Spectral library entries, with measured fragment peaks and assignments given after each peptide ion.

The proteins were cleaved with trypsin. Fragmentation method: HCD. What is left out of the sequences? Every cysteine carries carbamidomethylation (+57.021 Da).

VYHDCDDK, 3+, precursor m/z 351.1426
    73.085=154
    84.045=70
    84.082=1000 = imm K-NH3
    86.097=208
    88.040=130 = imm D
    101.108=55 = imm K
    110.072=679 = imm H
    129.103=521 = y1-H2O
    130.086=337 = y1-NH3
    136.076=616 = imm Y
    147.113=429 = y1
    166.062=244
    175.119=100
    226.120=84
    228.114=110
    244.129=65 = y2-H2O
    244.164=74
    245.116=48 = y2-NH3
    253.093=200 = int(HD)
    262.140=553 = y2
    273.134=185 = int(YH-CO)
    276.065=95 = int(DC)
    284.103=178
    301.130=553 = int(YH)
    334.188=49
    342.694=95
    377.167=75 = y3
    386.141=58 = y6-H2O²⁺
    391.094=71 = int(DCD)
    395.147=494 = y6²⁺
    398.146=55
    416.158=111 = int(YHD)
    476.676=160 = y7²⁺
    528.155=161 = int(HDCD)
    537.198=128 = y4
    573.331=45
    643.176=55
    652.226=348 = y5
    691.217=151
    789.277=85 = y6
Conf.: near certain

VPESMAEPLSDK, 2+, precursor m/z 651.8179
    104.053=167 = imm M
    110.072=313
    115.087=150
    120.081=414
    129.103=417 = y1-H2O
    130.087=250 = y1-NH3
    136.076=702
    141.103=190
    147.113=381 = y1
    169.097=192
    169.134=128 = a2
    175.119=157
    185.165=186
    186.124=1000
    197.129=166 = b2
    199.108=270
    213.161=173
    214.120=150
    226.119=390
    227.103=334
    259.093=450
    314.133=135 = int(PES)
    326.171=122 = b3
    327.167=120
    354.167=119
    372.178=240
    544.289=332
    546.305=151
    559.311=356 = y5
    593.278=135 = y11-H2O²⁺
    602.283=371 = y11²⁺
    634.327=126
    759.389=191 = y7
    819.428=247
    862.451=299
    977.462=329 = y9
    990.499=123
    1087.563=268
    1088.560=297
    1106.505=201 = y10
Conf.: near certain

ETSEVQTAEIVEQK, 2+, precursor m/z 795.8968
    120.081=302
    129.103=270 = y1-H2O
    136.076=294
    147.113=394 = y1
    199.072=675 = int(SE-H2O)
    203.103=319 = a2
    213.088=252 = b2-H2O
    215.140=273
    217.083=1000 = int(SE)
    258.145=483 = y2-NH3
    275.172=401 = y2
    282.108=234
    300.120=463 = b3-H2O
    302.135=237 = int(TAE)
    306.159=231
    316.151=259 = int(SEV)
    318.130=220 = b3
    386.203=763 = y3-H2O
    393.137=293
    404.215=374 = y3
    411.151=289
    413.167=233
    415.220=248 = int(TAEI)
    429.162=757 = b4-H2O
    498.892=224
    503.285=708 = y4
    518.250=236
    528.226=297 = b5-H2O
    616.366=330 = y5
    745.413=297 = y6
    778.374=226
    816.438=250 = y7
    917.496=876 = y8
    1027.560=343 = y9-H2O
    1028.540=306 = y9-NH3
    1045.550=727 = y9
    1144.628=409 = y10
    1145.616=254
    1147.129=245
    1360.690=290 = y12
Conf.: near certain